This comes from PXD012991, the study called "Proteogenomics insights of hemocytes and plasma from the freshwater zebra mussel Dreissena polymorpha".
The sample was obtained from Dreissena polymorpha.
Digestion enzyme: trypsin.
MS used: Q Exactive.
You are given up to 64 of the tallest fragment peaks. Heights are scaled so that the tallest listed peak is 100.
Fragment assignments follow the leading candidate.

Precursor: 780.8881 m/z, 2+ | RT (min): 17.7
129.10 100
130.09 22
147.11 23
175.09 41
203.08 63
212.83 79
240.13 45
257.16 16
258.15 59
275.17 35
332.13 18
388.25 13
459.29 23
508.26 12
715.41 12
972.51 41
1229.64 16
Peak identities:
y1 +K	147.11
y2 +Q	275.17
y3 +L	388.25
y4 +A	459.29
y6 +QQ	715.41
y8 +EQ	972.51
y10 +EK	1229.64
b2 +MA	203.08
b3 +E	332.13
y1-H2O	129.10
y1-NH3	130.09
y2-NH3	258.15
a2	175.09
Proposed sequence: MAEEKEQQQALQK, probability 99%
PTMs: none
Chemical formula: C64H109N19O24S
Mass error: +0.2 ppm
Bonds covered: 8 of 12
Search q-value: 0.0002
Protein's organism: Dreissena polymorpha
Precursor neutral mass: 1559.762 Da
Stretches of unproven order: M1-A2, E4-K5, E6-Q7